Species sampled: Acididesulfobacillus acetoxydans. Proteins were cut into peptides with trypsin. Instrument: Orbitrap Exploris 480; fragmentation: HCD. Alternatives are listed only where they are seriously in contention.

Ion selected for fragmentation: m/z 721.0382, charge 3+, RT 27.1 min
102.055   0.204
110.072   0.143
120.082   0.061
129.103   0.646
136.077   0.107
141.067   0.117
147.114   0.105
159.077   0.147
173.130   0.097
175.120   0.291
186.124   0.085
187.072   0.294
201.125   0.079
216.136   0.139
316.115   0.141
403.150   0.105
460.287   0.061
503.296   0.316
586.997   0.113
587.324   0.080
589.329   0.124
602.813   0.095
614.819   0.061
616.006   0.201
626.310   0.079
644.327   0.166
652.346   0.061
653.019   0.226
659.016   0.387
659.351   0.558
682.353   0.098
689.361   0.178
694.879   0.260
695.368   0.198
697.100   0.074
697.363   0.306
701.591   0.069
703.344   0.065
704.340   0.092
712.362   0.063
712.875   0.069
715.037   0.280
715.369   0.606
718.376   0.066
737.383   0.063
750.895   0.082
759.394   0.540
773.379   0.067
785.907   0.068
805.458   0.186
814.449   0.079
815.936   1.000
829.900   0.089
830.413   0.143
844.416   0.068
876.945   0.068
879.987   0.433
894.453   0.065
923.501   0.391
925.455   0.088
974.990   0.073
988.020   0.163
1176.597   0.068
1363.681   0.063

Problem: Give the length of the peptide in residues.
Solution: Peptide length = 19 residues.

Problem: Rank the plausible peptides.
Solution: ADESKLEAIRDMLADKAER 99%

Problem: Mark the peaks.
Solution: 175.120 [y1], 503.296 [y4], 689.361 [y6], 602.813 [y10^2], 659.351 [y11^2], 694.879 [y12^2], 759.394 [y13^2], 815.936 [y14^2], 879.987 [y15^2], 923.501 [y16^2], 616.006 [y16^3], 988.020 [y17^2], 659.016 [y17^3], 697.363 [y18^3], 187.072 [b2], 316.115 [b3], 403.150 [b4], 644.327 [b6], 773.379 [b7], 844.416 [b8], 614.819 [b11^2], 829.900 [b15^2], 626.310 [b6-H2O], 159.077 [a2], 715.037 [precursor-H2O^3], 715.369 [precursor-NH3^3], 216.136 [SK internal], 102.055 [imm(E)]